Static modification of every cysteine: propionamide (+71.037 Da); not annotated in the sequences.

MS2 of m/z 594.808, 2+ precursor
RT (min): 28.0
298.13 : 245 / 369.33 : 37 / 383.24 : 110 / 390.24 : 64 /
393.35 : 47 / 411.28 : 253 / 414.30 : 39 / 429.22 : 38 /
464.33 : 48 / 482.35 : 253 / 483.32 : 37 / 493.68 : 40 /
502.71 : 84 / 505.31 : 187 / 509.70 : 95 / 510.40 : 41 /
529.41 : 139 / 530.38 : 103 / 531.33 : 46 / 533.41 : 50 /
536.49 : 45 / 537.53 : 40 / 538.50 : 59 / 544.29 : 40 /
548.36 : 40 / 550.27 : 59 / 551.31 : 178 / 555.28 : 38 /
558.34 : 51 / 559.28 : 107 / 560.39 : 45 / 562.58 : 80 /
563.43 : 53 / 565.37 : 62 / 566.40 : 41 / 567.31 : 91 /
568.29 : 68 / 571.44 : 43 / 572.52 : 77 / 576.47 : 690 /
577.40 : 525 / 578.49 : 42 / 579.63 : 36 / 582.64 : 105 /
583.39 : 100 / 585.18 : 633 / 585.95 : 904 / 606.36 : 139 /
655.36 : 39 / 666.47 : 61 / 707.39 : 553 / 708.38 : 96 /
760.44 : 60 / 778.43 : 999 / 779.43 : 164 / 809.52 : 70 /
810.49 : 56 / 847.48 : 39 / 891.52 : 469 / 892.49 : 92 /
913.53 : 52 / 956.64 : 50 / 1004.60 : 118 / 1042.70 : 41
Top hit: SPIIATTN[+0.9840]NEK (0.80); alternatively SPIIATTNN[+0.9840]EK (0.15)
Protein match: Pyruvate kinase (pyk, Q180P2)
Species: Clostridioides difficile
Explained peaks, assuming the first: 390.24 -> y3 +NEK; 505.31 -> y4 +N[+0.9840]; 606.36 -> y5 +T; 707.39 -> y6 +T; 778.43 -> y7 +A; 891.52 -> y8 +I; 1004.60 -> y9 +I; 551.31 -> y10 2+ +P; 298.13 -> b3 +SPI; 411.28 -> b4 +I; 482.35 -> b5 +A; 913.53 -> b9; 1042.70 -> b10 +E; 760.44 -> y7-H2O; 393.35 -> b4-H2O; 464.33 -> b5-H2O; 565.37 -> b6-H2O; 666.47 -> b7-H2O; 383.24 -> a4; 585.95 -> prec-H2O 2+; 483.32 -> b5 isotope; 708.38 -> y6 isotope; 779.43 -> y7 isotope; 892.49 -> y8 isotope

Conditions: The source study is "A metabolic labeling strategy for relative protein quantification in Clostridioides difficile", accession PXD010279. Sample species: Clostridioides difficile 630. The sample: strain: 630Δerm; material: cells; extract: cytosolic protein fraction; medium: brain heart infusion (BHI) complex medium; time: late exponential phase; internal standard: 15N-labelled cells grown on 15N-CDCM. The protease here was trypsin. Acquisition: CID on LTQ Orbitrap Velos. Fragment tolerance: 0.5 m/z.